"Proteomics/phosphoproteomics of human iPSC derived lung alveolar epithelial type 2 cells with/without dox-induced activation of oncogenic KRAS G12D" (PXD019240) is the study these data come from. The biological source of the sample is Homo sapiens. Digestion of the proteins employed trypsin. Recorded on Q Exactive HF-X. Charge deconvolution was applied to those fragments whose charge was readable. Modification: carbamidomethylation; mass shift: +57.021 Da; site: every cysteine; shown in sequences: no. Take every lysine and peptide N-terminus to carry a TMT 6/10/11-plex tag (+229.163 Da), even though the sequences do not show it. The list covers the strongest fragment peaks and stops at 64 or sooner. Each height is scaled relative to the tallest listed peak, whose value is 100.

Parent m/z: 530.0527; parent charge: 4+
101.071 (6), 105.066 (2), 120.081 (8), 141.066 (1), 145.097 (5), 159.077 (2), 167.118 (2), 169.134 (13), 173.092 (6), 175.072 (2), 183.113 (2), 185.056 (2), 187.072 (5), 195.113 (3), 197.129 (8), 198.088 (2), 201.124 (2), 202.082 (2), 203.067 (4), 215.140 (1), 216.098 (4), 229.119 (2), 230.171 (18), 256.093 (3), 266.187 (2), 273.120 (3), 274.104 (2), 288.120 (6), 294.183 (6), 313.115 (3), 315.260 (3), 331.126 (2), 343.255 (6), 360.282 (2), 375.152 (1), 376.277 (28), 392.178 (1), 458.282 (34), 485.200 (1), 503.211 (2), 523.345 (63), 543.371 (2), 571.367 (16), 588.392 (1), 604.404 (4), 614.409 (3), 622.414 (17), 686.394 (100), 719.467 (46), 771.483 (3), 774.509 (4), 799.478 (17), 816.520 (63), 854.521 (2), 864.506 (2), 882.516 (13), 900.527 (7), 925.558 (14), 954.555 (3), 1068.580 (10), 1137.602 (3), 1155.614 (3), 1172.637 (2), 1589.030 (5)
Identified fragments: 376.277 [y1], 523.345 [y2], 622.414 [y3], 719.467 [y4], 816.520 [y5], 343.255 [b1], 458.282 [b2], 571.367 [b3], 686.394 [b4], 799.478 [b5], 900.527 [b6], 604.404 [y3-H2O], 882.516 [b6-H2O], 1068.580 [b8-H2O], 1155.614 [b9-H2O], 315.260 [a1], 543.371 [a3], 771.483 [a5], 145.097 [internal TA-CO], 159.077 [internal AD-CO], 167.118 [internal PP-CO], 169.134 [internal PV-CO], 173.092 [internal TA], 175.072 [internal DS-CO], 185.056 [internal DS-H2O], 187.072 [internal AD], 195.113 [internal PP], 197.129 [internal PV], 198.088 [internal SQ-H2O], 201.124 [internal DL-CO], 203.067 [internal DS], 215.140 [internal LT], 216.098 [internal SQ], 229.119 [internal DL], 256.093 [internal ADS-H2O], 274.104 [internal ADS], 288.120 [internal TAD], 294.183 [internal PPV], 313.115 [internal DSQ-H2O], 331.126 [internal DSQ], 375.152 [internal TADS], 101.071 [Q immonium], 120.081 [F immonium], 230.171 [tag ion]
Shortlist:
1. LDLDLTADSQPPVFK (confidence 0.99)
PTMs: only the fixed ones | Chemical formula: C91[13C]8H159N19[15N]2O29 | Calculated mass: 2116.1822 Da | Intensity explained: 91% | Backbone bonds with an ion: 11 of 14 | Source protein: Transcription intermediary factor 1-beta (TRIM28, Q13263) | Location: 493-507 | Organism: Homo sapiens | Observed mass: 2116.182 Da | Order not fixed by the main ion series: A7-Q10